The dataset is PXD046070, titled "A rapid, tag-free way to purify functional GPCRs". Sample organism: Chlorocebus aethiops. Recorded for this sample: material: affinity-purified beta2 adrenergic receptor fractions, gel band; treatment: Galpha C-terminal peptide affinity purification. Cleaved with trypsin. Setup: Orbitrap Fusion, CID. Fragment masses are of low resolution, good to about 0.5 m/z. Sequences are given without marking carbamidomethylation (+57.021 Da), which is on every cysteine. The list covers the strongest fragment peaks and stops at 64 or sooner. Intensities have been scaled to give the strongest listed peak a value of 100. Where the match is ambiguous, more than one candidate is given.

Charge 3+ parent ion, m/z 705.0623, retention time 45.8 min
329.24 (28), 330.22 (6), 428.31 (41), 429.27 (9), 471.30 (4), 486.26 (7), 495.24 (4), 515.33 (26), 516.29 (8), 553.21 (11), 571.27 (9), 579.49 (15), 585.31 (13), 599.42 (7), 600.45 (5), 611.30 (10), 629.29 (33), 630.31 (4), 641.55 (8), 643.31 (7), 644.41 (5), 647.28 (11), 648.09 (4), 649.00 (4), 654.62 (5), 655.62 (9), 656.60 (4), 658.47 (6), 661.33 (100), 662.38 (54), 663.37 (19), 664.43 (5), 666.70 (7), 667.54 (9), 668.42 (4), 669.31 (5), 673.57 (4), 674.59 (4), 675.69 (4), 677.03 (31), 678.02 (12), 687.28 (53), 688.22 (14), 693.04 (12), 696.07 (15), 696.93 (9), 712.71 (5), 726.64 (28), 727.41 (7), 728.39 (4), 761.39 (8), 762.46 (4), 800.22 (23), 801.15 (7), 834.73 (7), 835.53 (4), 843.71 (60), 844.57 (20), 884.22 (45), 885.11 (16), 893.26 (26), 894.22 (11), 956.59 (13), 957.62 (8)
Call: DLEKPFLLPVEAVFSVPGR (99%)
Chemical formula: C100H157N23O27
Calculated monoisotopic mass: 2112.1619 Da
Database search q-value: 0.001
Protein: Elongation factor Tu (TUFM, A0A0D9R1W7)
Assigned peaks: y(3) at 329.24, y(4) at 428.31, y(4)+i at 429.27, b(4) at 486.26, y(5) at 515.33, y(5)+i at 516.29, y(11)^2 at 579.49, y(17)^3 at 629.29, b(11)^2 at 641.55, y(6) at 662.38, y(6)+i at 663.37, b(12)^2 at 677.03, b(13)^2 at 726.64, y(7) at 761.39, y(7)+i at 762.46, b(14)^2 at 800.22, b(15)^2 at 843.71, b(16)-H2O^2 at 884.22, b(16)^2 at 893.26, b(8) at 956.59, b(8)+i at 957.62